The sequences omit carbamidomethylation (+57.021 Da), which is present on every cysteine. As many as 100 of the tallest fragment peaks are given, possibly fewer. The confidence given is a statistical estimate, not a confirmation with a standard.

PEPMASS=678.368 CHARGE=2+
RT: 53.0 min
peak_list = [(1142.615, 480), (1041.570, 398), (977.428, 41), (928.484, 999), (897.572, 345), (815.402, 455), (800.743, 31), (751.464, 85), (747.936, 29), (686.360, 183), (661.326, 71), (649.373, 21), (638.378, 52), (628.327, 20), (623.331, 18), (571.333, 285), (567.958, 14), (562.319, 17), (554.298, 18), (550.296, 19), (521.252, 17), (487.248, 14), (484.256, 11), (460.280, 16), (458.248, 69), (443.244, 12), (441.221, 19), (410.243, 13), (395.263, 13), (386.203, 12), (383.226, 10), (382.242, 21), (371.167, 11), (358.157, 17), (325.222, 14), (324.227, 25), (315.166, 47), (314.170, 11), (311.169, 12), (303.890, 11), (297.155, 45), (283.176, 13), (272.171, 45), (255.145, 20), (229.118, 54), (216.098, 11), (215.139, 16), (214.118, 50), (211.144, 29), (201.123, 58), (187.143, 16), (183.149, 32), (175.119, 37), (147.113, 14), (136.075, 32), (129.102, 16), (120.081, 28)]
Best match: VNTLLEDIWPR
Reliability: very high, 99%
Mods: none | Theoretical neutral mass: 1354.7245 Da | Matched intensity: 74% | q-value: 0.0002 | Precursor neutral mass: 1354.721 Da
Identified fragments: y1 = 175.119, internal-TL-CO = 187.143, internal-DI-CO = 201.123, b2 = 214.118, internal-TL = 215.139, internal-NT = 216.098, internal-DI = 229.118, y2-NH3 = 255.145, y2 = 272.171, b3-H2O = 297.155, b3 = 315.166, internal-LED = 358.157, y3-NH3 = 441.221, y3 = 458.248, y4 = 571.333, y5 = 686.360, y6 = 815.402, y7 = 928.484, y8 = 1041.570, y9 = 1142.615

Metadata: The sample under study is from Polytomella sp. SAG 198.80. Experimental condition: strain: SAG 198.80; material: cells; medium: HBP medium with butyrate (1 gC/L); time: exponential growth phase. Digest: trypsin. Spectra from Q Exactive HF.